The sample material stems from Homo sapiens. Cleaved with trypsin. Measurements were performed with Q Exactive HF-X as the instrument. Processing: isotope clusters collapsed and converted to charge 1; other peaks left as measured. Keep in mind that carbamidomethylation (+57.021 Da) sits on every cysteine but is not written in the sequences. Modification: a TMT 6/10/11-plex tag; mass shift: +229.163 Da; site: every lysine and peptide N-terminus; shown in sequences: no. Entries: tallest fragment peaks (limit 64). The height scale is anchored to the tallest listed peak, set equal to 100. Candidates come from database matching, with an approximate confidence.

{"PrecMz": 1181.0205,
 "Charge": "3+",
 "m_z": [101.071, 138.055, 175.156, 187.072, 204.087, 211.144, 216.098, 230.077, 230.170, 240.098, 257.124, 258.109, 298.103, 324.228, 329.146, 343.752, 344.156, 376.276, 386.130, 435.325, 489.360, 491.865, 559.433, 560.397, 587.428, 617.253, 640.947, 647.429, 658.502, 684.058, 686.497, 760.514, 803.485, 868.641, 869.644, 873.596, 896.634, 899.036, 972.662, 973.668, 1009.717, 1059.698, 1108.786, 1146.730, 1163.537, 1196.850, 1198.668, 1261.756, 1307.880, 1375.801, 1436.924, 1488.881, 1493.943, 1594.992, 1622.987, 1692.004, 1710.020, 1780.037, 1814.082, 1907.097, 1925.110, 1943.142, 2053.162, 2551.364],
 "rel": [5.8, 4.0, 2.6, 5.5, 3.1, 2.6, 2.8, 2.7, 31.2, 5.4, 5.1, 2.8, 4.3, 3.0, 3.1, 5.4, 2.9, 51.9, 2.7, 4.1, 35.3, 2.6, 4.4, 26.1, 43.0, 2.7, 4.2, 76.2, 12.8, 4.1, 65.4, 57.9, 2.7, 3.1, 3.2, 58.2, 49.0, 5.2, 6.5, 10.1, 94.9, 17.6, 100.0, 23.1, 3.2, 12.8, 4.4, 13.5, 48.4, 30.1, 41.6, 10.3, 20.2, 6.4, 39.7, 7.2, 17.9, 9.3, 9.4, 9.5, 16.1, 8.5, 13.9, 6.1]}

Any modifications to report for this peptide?
No reportable modification.

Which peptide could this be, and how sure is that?
KVPILVAQEGESSQQLNDSSVIISALK
ID confidence: 0.99

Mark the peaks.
[(101.071, "imm. Q"), (187.072, "int. EG"), (211.144, "int. PI"), (216.098, "int. SQ"), (230.077, "int. ND"), (230.170, "whole tag"), (240.098, "int. QE-H2O"), (257.124, "int. QQ"), (258.109, "int. QE"), (324.228, "int. PIL"), (329.146, "int. AQE"), (343.752, "b2^2"), (344.156, "int. SQQ"), (376.276, "y1"), (489.360, "y2"), (559.433, "a1"), (560.397, "y3"), (587.428, "b1"), (647.429, "y4"), (658.502, "a2"), (686.497, "b2"), (760.514, "y5"), (803.485, "b11-NH3^2"), (868.641, "a4"), (869.644, "a4 M+1"), (873.596, "y6"), (896.634, "b4"), (899.036, "b13^2"), (972.662, "y7"), (1009.717, "b5"), (1059.698, "y8"), (1108.786, "b6"), (1146.730, "y9"), (1261.756, "y10"), (1307.880, "b8"), (1375.801, "y11"), (1436.924, "b9"), (1488.881, "y12"), (1493.943, "b10"), (1594.992, "a11"), (1622.987, "b11"), (1692.004, "b12-H2O"), (1710.020, "b12"), (1780.037, "b13-NH3"), (1907.097, "b14-H2O"), (1925.110, "b14"), (2053.162, "b15"), (2551.364, "b20-H2O")]

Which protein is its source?
Prostaglandin E synthase 2 (PTGES2, Q9H7Z7), residues 147 to 173.

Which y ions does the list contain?
y1, y2, y3, y4, y5, y6, y7, y8, y9, y10, y11 and y12.